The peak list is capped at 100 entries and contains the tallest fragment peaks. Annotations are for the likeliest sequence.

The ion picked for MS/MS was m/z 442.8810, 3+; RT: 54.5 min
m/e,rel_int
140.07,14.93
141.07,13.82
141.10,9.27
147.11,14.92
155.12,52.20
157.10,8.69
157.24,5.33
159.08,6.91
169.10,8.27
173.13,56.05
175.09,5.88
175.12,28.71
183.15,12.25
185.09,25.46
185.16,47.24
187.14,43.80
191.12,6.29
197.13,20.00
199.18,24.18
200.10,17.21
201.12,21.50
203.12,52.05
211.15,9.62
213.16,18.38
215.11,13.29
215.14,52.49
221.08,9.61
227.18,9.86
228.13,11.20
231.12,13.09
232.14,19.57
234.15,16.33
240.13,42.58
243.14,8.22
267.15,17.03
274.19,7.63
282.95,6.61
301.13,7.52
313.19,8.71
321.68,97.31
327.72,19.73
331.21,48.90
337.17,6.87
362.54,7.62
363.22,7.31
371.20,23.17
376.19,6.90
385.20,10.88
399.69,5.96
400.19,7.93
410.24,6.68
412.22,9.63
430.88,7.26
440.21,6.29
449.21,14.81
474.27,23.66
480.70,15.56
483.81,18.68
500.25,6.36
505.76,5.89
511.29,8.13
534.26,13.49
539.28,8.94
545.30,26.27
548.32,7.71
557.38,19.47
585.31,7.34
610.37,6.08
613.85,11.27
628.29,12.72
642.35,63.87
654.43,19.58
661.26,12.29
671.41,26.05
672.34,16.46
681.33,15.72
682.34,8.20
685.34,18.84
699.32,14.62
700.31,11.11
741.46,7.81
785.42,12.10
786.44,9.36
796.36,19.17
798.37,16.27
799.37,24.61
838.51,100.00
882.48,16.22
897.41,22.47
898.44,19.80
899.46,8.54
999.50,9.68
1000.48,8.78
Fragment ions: 147.11: y1 +K, 234.15: y2 +S, 371.20: y3 +H, 534.26: y4 +Y, 681.33: y5 +F, 796.36: y6 +D, 897.41: y7 +T, 449.21: y7 2+, 505.76: y8 2+ +L, 440.21: y7-H2O 2+, 412.22: b4-H2O, 628.29: b6-H2O
Likeliest peptide: QTSLTDFYHSK
ID confidence: fairly confident
Modified residues: none; Theoretical neutral mass: 1325.6252 Da; Intensity explained: 10%; Bonds covered: 8 of 10; Species: Cricetulus griseus; Observed mass: 1325.621 Da; Residues the ladder does not order: Q1-S3
Looks chimeric with: VMEKPSPLLVGR/3 at m/z 442.59, with 175.12: y1, 231.12: b2, 232.14: y2, 331.21: y3, 557.38: y5, 585.31: b5, 654.43: y6, 672.34: b6, 741.46: y7, 838.51: y8, 882.48: b8

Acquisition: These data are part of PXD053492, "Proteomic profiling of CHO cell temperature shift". Organism(s): Cricetulus griseus. Sample conditions: strain: CHO-K1 (monoclonal antibody producing); material: cells; medium: SFM-II; treatment: temperature shift to 31 °C. The digest was prepared with trypsin. Fragmentation by HCD; spectra measured on Orbitrap Eclipse.